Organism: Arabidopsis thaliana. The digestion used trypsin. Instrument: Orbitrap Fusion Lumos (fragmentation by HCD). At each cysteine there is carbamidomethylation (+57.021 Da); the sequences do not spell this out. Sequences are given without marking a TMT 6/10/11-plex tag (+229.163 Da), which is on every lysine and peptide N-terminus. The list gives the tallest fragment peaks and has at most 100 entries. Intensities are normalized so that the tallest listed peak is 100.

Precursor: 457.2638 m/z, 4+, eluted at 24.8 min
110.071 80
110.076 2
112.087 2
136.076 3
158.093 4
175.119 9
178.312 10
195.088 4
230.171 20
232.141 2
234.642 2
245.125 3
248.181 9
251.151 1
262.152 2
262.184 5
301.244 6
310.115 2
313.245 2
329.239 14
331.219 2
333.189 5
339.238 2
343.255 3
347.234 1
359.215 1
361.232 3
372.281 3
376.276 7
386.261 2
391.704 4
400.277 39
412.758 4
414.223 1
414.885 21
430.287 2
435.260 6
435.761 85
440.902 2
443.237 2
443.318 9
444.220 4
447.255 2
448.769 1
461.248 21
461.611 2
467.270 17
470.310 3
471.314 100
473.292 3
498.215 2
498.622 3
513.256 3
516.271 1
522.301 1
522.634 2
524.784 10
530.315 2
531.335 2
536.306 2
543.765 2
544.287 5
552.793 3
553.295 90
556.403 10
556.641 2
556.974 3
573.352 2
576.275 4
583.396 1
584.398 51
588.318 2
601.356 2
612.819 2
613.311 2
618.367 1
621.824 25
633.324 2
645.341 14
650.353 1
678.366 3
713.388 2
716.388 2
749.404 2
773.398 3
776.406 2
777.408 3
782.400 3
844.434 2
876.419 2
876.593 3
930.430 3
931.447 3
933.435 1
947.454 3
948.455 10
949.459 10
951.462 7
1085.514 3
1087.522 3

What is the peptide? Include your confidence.
VAALHGDKDQASR 0.99

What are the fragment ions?
imm(H) (110.07) | imm(R-NH3) (112.09) | y1-NH3+ (158.09) | y1+ (175.12) | internal-HG (195.09) | cleaved tag (230.17) | y2-NH3+ (245.13) | internal-LH (251.15) | y2+ (262.15) | a1+ (301.24) | internal-HGD (310.12) | b1+ (329.24) | y3+ (333.19) | b5++ (361.23) | a2+ (372.28) | b2+ (400.28) | y9+++ (414.89) | y4-H2O+ (443.24) | a3+ (443.32) | y4-NH3+ (444.22) | b7++ (447.26) | y4+ (461.25) | y6++ (467.27) | b3+ (471.31) | internal-DK (473.29) | b10+++ (498.62) | y7-NH3++ (516.27) | b11+++ (522.30) | b11+++ 13C (522.63) | y7++ (524.78) | internal-GDK (530.32) | y8-H2O++ (544.29) | y8++ (553.30) | a4+ (556.40) | y5+ (576.28) | b4+ (584.40) | internal-DKD (588.32) | internal-KDQ (601.36) | y9-H2O++ (612.82) | y9-NH3++ (613.31) | y9++ (621.82) | internal-GDKD (645.34) | y10++ (678.37) | y12++ (749.40)

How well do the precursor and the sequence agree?
Theoretical m/z = 457.2626, thus error = +2.7 ppm.

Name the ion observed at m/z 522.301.
Peak at m/z 522.301, assigned b11+++: the first 11 residues (VAALHGDKDQA), charge 3+.